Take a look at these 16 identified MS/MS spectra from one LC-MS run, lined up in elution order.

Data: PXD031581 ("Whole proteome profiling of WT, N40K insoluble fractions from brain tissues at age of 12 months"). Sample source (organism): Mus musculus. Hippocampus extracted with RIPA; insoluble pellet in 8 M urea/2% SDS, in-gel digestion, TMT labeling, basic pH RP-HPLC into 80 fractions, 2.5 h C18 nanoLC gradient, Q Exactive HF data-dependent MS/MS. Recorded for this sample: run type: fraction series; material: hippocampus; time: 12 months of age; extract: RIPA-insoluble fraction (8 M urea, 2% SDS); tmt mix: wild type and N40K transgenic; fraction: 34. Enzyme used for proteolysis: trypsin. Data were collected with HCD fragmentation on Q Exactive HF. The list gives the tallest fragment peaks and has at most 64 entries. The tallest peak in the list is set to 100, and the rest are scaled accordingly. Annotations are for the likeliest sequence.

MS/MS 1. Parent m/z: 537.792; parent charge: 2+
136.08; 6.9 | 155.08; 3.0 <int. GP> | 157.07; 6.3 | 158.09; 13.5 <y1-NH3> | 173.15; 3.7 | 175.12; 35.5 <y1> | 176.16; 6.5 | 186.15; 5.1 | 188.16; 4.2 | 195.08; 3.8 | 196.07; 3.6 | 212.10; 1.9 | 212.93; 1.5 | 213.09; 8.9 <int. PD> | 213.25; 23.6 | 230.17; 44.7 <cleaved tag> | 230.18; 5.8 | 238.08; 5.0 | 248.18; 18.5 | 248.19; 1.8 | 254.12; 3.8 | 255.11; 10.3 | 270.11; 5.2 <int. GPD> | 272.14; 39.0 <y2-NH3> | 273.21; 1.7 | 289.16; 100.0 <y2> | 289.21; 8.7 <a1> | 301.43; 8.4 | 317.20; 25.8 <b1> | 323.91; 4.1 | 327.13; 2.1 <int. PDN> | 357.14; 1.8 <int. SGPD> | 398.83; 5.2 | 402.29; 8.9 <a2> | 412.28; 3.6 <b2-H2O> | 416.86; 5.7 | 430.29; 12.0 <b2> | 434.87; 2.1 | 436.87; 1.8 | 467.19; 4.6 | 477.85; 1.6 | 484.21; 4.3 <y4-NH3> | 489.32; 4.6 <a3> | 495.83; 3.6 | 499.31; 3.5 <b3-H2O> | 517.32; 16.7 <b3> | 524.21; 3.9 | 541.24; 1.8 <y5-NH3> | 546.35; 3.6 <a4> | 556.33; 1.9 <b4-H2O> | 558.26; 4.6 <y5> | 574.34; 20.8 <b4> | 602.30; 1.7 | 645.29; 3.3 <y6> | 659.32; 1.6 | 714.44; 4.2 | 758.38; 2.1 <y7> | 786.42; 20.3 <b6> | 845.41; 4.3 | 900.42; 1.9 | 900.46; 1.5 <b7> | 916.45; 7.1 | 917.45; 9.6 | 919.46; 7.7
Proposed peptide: [TMT6plex]-SLSGPDNR
Confidence: 99%
Other possibilities: none in contention

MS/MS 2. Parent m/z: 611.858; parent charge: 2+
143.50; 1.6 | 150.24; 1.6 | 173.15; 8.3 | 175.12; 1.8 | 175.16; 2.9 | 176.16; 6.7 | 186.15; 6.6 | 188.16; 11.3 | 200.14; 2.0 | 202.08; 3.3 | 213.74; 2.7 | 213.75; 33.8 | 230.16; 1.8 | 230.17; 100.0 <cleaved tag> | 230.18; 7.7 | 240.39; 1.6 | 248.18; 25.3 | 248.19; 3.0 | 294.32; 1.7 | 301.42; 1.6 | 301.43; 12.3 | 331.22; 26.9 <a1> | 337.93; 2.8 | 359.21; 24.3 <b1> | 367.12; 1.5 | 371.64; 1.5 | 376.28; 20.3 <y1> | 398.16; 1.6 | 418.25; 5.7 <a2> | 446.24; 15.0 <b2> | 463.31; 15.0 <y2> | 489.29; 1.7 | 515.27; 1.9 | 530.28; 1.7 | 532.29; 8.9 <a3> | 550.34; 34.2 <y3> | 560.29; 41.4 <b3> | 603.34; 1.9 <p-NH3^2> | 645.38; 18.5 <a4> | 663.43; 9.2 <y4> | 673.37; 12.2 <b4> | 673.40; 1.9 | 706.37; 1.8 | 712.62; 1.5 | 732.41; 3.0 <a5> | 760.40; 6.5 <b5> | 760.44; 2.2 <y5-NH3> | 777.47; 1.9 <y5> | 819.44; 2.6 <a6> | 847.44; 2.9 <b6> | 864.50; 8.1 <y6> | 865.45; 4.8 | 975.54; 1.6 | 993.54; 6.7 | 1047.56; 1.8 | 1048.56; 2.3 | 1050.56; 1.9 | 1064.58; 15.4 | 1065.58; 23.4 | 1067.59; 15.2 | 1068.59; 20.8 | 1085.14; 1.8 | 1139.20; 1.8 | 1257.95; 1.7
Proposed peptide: [TMT6plex]-ESNISSK[TMT6plex]
Confidence: 85%
Other possibilities: [TMT6plex]-ESNLSSK[TMT6plex], 10%
Mass alone cannot separate the I and L versions.

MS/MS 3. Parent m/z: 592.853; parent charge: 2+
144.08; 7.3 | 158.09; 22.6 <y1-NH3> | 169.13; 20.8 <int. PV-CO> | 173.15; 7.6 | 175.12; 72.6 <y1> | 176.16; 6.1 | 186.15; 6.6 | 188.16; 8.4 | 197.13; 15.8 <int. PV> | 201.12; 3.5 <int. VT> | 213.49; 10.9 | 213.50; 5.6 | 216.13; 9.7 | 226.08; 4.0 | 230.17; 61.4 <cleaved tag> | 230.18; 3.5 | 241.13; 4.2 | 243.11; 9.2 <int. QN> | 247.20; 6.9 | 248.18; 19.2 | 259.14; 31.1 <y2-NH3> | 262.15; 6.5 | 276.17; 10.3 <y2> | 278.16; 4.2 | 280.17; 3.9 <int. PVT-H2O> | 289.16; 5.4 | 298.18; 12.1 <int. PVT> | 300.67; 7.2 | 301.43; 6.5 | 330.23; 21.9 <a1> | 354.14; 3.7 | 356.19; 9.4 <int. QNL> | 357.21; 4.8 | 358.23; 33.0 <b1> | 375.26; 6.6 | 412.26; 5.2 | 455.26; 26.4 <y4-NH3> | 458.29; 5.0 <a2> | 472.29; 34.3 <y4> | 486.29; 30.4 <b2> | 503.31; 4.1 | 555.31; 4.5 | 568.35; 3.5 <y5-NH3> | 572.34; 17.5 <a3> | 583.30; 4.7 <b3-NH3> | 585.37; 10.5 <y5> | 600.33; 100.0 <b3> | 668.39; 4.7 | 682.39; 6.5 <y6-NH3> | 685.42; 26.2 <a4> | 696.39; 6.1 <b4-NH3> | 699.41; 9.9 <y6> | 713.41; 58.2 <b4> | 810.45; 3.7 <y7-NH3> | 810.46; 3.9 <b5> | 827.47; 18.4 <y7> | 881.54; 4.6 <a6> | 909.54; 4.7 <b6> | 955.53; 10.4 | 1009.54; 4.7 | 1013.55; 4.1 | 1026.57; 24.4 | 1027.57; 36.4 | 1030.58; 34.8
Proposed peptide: [TMT6plex]-QQNLPVTR
Confidence: 99%
Other possibilities: none in contention

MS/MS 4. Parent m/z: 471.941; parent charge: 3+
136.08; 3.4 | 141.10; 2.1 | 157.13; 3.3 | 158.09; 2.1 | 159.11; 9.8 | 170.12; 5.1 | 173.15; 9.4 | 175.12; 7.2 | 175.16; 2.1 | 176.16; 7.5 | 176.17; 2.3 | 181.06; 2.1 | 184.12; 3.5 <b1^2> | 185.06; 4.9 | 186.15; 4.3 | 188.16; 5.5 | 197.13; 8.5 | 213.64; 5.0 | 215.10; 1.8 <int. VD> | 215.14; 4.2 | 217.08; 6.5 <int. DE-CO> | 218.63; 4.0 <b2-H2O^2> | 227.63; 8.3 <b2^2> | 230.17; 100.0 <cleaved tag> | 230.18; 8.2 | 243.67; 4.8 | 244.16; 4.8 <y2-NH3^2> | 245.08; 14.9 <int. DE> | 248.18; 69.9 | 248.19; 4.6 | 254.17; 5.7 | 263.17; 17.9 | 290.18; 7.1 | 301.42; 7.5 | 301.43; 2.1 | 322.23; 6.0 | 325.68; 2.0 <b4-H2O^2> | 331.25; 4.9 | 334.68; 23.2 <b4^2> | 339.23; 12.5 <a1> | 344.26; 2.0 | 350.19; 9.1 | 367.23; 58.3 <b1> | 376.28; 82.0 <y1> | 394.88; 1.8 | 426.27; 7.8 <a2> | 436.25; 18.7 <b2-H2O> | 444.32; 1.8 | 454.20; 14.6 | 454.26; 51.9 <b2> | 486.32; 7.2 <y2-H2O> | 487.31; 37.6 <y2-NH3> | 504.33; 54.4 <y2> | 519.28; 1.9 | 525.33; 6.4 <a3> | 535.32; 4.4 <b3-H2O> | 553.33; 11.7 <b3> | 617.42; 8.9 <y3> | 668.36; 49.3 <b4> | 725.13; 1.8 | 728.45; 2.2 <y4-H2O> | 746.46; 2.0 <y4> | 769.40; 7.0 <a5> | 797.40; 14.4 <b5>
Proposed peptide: [TMT6plex]-HSVDELQK[TMT6plex]
Confidence: 99%
Other possibilities: none in contention

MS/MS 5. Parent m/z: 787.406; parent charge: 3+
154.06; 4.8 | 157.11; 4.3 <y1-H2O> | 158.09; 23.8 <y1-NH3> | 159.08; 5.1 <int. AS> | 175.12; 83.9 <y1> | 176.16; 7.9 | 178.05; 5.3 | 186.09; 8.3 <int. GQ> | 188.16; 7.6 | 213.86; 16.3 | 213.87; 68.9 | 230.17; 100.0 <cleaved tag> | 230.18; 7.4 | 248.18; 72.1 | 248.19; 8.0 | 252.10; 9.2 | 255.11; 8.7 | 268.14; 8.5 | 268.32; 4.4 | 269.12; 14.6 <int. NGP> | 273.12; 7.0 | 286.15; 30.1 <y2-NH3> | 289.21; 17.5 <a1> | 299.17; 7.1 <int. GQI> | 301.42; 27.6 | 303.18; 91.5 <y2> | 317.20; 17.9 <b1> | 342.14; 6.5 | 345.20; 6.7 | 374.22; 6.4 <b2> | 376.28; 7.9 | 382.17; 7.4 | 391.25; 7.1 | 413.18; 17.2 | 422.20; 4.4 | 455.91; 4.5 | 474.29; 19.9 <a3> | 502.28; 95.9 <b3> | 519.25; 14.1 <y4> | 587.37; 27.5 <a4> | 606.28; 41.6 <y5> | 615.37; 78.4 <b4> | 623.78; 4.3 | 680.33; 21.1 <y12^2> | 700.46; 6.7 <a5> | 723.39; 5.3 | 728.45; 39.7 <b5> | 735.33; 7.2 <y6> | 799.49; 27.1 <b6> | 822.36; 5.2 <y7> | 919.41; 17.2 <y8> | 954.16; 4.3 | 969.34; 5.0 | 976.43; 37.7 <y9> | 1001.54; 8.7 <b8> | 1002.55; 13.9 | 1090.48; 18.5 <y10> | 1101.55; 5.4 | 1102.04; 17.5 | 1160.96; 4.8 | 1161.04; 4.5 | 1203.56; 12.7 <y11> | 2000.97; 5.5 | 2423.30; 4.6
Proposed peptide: [TMT6plex]-SGQILASDRLNGPSESSEQR
Confidence: 99%
Other possibilities: none in contention

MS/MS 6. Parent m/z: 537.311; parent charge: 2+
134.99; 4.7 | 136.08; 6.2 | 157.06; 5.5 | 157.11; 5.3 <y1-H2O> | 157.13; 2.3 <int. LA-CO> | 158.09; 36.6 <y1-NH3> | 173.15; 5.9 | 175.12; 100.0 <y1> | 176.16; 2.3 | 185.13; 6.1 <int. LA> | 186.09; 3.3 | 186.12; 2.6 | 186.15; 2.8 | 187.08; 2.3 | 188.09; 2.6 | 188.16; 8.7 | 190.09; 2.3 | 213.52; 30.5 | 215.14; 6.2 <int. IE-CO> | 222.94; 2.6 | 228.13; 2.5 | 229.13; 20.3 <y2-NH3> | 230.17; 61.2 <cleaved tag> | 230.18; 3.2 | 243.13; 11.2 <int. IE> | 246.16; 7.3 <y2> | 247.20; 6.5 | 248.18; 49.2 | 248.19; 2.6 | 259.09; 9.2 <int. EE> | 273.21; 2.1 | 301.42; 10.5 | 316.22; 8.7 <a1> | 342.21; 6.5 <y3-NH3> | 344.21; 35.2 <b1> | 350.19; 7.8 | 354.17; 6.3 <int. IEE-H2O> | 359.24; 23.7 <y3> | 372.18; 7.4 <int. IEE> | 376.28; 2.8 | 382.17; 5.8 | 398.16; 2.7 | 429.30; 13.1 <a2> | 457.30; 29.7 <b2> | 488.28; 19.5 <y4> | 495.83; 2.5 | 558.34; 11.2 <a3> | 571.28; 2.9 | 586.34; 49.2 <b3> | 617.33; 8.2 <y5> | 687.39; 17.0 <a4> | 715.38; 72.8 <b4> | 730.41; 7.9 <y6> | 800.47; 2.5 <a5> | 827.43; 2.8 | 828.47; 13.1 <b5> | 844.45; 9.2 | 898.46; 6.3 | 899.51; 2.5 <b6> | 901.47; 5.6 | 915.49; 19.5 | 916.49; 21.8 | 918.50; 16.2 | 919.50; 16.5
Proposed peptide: [TMT6plex]-NIEELAR
Confidence: 99%
Other possibilities: none in contention

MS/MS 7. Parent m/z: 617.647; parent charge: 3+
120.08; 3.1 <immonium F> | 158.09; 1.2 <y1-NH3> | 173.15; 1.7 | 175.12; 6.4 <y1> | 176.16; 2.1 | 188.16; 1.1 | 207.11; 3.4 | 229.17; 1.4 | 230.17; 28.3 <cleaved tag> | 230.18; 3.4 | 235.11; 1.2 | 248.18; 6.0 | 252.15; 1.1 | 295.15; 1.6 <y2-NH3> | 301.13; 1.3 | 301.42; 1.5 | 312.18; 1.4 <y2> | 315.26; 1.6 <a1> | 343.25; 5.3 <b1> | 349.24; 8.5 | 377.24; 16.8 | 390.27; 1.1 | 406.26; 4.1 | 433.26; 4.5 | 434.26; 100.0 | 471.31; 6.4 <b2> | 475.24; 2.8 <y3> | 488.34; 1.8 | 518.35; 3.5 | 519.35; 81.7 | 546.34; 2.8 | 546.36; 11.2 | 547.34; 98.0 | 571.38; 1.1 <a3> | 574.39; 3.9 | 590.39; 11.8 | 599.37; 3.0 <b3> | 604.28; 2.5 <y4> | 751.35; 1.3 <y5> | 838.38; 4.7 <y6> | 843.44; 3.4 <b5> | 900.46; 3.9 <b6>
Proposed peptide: [TMT6plex]-LQQEDGISFEYHR
Confidence: 90%
Other possibilities: none in contention

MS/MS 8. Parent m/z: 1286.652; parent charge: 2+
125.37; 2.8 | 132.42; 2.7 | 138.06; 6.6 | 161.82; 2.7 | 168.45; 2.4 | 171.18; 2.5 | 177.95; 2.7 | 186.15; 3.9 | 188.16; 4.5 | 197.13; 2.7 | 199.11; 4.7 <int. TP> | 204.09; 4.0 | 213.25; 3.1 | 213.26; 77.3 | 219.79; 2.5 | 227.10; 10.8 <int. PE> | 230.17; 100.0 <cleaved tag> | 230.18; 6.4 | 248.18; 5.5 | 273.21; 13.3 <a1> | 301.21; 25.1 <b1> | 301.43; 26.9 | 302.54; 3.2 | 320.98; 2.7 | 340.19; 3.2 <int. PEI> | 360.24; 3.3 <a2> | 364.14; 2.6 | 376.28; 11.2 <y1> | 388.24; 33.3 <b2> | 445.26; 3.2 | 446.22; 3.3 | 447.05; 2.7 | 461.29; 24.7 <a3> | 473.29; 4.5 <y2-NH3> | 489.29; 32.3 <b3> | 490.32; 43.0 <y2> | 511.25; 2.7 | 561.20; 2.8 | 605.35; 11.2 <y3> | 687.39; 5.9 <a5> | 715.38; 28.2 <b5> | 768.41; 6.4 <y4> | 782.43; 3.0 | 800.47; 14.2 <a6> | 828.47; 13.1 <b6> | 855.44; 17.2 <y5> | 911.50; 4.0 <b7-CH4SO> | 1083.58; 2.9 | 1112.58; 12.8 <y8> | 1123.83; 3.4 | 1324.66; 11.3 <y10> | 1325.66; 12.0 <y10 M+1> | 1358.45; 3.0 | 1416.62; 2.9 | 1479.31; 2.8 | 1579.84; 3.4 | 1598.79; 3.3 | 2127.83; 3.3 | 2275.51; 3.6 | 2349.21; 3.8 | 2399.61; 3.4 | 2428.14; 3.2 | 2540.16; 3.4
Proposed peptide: [TMT6plex]-ASTPEIM[Oxidation]ATTPDGTVSYDNK[TMT6plex]
Confidence: 99%
Other possibilities: none in contention

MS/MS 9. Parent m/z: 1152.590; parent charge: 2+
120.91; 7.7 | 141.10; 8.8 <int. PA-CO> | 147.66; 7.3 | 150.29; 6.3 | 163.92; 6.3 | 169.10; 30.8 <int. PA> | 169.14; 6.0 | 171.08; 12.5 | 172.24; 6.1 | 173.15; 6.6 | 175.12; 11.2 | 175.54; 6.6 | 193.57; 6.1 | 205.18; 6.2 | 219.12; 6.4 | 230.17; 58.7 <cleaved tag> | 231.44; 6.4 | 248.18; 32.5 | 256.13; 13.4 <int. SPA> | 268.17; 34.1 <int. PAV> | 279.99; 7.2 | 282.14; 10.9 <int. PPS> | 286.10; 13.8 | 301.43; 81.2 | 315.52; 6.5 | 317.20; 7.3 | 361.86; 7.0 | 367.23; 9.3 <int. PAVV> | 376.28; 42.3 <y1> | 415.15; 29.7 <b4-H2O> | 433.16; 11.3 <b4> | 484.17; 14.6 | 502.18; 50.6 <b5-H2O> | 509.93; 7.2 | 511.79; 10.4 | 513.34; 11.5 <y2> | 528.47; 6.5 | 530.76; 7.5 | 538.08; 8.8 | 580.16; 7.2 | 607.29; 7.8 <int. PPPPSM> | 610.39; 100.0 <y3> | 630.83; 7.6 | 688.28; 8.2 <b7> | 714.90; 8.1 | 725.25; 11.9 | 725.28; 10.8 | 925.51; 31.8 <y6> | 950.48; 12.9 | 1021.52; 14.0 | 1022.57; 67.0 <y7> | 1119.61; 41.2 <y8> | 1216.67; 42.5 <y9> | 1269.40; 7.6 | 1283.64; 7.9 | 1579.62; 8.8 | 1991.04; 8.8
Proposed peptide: [Acetyl]-SSDTSPAVVTTPPPPSMPHK[TMT6plex]
Confidence: 90%
Other possibilities: none in contention

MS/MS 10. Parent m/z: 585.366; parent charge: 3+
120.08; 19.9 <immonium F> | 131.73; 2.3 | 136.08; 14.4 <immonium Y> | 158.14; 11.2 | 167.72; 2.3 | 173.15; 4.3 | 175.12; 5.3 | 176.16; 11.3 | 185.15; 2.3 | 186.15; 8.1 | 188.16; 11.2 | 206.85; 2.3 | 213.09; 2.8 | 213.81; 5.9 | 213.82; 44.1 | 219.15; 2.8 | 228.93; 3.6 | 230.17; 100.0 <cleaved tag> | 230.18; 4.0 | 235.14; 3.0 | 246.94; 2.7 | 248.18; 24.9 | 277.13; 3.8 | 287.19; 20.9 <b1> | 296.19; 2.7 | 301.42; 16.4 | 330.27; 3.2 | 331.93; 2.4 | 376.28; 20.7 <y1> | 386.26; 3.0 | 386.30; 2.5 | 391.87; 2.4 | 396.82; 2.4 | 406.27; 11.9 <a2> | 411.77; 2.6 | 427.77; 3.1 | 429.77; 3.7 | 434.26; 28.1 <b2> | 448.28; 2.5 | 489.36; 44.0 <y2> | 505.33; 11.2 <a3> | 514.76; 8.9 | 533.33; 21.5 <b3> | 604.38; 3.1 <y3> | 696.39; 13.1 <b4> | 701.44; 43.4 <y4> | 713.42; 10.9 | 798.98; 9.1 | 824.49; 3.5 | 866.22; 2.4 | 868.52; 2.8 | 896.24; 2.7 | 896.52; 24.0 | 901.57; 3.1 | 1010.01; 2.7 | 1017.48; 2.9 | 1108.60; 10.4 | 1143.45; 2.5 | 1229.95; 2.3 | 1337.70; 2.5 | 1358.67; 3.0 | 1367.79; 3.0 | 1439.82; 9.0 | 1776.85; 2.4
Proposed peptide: [TMT6plex]-GFVYK[TMT6plex]PDLK[TMT6plex]
Confidence: 99%
Other possibilities: none in contention

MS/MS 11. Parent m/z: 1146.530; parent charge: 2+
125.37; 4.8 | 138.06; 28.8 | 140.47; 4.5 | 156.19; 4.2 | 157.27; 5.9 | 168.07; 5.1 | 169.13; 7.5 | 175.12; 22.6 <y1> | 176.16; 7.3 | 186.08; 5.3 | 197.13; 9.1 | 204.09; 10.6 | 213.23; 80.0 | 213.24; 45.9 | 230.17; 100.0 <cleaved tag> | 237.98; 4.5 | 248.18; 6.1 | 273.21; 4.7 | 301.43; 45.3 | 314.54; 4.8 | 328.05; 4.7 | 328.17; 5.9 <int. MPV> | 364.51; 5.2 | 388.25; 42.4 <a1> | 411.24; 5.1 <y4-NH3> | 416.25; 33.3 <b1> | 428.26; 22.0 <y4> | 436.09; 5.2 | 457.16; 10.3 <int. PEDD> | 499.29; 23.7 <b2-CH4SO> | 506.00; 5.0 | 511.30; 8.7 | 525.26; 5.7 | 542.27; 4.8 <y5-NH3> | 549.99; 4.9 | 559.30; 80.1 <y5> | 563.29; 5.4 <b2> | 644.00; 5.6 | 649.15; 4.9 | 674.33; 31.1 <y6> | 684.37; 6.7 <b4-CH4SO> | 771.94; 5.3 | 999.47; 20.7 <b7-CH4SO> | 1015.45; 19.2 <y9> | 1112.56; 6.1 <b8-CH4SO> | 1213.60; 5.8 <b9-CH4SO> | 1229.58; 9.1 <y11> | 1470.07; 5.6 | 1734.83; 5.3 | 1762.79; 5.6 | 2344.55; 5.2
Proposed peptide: [TMT6plex]-WM[Oxidation]QGAEDLTPEDDMPVGR
Confidence: 90%
Other possibilities: none in contention

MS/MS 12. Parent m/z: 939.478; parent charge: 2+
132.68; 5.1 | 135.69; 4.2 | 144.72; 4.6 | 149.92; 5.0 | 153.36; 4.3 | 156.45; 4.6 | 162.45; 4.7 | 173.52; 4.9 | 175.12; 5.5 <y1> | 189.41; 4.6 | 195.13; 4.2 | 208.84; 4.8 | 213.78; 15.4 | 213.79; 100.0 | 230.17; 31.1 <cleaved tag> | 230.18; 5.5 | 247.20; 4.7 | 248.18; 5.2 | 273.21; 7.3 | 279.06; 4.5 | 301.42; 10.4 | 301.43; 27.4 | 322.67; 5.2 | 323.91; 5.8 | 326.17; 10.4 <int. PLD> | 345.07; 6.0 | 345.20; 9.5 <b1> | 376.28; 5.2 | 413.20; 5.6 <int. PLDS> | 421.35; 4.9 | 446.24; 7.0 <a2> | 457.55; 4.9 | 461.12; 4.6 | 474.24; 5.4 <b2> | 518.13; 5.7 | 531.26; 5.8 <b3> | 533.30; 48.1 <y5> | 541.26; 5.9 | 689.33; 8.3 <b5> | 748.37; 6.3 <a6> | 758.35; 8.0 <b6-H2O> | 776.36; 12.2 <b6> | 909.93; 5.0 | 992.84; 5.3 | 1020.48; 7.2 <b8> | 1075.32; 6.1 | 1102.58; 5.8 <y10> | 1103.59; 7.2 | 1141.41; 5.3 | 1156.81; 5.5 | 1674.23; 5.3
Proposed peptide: [TMT6plex]-DEGSASPFPLDSLASR
Confidence: 99%
Other possibilities: none in contention

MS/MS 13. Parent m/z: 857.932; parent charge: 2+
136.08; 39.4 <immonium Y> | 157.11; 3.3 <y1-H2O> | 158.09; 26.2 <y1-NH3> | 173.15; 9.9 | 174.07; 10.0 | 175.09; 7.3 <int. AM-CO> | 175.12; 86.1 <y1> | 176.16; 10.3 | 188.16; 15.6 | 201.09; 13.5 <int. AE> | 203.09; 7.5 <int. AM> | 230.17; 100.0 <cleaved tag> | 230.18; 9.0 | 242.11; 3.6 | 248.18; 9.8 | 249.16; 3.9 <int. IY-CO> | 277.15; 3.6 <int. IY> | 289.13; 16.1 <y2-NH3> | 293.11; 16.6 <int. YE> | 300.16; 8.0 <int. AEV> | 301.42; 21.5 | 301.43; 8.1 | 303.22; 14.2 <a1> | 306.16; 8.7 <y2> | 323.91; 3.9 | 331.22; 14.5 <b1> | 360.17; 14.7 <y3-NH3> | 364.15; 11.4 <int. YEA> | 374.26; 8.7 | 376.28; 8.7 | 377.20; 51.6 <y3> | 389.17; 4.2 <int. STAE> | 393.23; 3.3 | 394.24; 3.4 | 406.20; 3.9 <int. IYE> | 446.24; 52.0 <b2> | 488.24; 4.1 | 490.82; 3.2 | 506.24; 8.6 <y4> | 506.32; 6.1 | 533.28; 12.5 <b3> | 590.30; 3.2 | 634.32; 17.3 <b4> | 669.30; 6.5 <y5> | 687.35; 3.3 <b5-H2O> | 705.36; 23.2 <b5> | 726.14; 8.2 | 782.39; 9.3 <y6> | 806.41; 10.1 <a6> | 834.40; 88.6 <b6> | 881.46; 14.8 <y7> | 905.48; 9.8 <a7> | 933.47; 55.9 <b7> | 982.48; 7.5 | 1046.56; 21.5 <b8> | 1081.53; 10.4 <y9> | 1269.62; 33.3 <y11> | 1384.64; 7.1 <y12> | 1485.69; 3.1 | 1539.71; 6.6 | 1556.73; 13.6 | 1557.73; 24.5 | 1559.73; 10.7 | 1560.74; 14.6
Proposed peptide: [TMT6plex]-TDSTAEVIYEAMR
Confidence: 99%
Other possibilities: none in contention

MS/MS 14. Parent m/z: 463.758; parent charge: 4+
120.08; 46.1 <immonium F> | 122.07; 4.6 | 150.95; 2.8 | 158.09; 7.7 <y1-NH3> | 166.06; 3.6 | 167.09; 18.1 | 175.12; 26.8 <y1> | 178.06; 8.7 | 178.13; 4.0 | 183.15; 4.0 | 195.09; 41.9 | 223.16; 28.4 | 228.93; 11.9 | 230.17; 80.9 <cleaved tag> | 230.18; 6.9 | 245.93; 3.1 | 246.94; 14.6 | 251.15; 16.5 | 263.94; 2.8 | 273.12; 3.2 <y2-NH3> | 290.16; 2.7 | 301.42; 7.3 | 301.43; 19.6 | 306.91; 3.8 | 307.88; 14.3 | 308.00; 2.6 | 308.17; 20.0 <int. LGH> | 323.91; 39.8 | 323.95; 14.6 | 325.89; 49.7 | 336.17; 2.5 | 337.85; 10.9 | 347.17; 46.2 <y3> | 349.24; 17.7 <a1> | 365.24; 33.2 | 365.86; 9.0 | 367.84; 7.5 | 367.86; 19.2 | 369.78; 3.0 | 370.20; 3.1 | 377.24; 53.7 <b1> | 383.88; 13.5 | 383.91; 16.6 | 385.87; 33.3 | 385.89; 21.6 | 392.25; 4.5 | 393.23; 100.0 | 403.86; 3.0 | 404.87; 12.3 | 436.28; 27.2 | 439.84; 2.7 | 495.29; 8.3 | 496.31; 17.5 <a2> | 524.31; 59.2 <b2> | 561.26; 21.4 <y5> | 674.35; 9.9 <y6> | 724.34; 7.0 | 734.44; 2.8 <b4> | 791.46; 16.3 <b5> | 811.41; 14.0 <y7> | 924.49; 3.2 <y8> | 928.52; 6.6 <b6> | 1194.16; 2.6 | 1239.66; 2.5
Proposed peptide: [TMT6plex]-FFPLGHIHIVDGDR
Confidence: 99%
Other possibilities: none in contention

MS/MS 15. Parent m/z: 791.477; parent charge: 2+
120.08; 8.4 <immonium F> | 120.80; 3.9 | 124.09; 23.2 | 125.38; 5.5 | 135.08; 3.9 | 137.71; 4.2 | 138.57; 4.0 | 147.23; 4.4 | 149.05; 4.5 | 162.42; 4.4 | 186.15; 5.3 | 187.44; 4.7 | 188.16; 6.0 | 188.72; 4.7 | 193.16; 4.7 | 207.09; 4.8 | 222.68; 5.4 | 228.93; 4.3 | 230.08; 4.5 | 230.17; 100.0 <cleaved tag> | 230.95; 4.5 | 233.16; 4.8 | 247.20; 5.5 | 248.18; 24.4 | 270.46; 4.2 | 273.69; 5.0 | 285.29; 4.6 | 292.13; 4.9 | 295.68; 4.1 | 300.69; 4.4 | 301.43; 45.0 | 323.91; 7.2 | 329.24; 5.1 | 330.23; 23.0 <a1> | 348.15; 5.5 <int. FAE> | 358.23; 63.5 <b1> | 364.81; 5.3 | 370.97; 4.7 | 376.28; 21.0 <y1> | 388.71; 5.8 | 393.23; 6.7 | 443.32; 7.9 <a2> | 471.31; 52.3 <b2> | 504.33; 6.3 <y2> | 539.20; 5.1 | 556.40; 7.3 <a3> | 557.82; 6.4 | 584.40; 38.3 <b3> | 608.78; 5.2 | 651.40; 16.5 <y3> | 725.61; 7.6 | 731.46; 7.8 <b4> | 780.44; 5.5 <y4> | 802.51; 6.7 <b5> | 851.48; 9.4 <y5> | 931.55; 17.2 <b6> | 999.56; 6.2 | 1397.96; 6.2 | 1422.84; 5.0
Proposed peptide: [TMT6plex]-QLLFAEFQK[TMT6plex]
Confidence: 99%
Other possibilities: none in contention

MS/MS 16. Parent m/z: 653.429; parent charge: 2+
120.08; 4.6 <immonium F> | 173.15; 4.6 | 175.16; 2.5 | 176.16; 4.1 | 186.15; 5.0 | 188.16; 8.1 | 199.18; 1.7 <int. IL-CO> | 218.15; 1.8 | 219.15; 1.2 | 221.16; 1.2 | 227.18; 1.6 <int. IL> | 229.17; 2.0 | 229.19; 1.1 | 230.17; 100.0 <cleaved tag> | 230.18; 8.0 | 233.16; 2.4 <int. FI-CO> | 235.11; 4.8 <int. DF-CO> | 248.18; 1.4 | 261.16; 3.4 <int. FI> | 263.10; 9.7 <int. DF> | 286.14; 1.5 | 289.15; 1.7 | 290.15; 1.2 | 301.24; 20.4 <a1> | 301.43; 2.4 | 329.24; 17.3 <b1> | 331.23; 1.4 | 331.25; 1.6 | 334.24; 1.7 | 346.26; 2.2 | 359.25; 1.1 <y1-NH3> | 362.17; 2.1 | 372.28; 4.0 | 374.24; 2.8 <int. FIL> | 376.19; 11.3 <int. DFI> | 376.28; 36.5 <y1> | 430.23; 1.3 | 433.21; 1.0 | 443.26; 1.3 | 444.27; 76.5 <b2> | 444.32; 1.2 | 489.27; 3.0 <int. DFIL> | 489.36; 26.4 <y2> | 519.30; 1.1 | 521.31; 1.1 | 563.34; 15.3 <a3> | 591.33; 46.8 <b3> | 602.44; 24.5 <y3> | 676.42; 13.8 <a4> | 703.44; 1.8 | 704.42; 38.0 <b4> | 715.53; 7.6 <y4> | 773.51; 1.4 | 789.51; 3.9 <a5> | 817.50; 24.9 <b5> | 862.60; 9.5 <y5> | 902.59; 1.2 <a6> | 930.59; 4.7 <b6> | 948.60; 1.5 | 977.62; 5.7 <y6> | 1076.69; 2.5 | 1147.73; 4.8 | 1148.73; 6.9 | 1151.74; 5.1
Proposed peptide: [TMT6plex]-VDFILLK[TMT6plex]
Confidence: 90%
Other possibilities: [TMT6plex]-VDFIIIK[TMT6plex], 10%
Mass alone cannot separate the I and L versions.